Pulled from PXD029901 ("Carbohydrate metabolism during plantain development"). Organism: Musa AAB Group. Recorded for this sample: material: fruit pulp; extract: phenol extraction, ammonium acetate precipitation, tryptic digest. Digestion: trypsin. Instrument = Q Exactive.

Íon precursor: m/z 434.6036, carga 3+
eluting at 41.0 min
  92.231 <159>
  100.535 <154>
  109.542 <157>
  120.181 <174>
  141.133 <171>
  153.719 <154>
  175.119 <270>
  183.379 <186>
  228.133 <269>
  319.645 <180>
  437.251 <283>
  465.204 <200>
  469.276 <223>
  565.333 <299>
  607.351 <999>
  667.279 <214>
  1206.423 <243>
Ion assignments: 175.12 y1 +R, 437.25 y3 +VY, 607.35 y5 +GI, 469.28 b4, 565.33 b5-NH3, 228.13 int(LN)
Possible sequences: {"QLLNILGIVYR": 0.90}
Mods: none
Theoretical neutral mass: 1300.7867 Da
Explained intensity: 54%
Residues the ladder does not order: Q1-N4, G7-I8, V9-Y10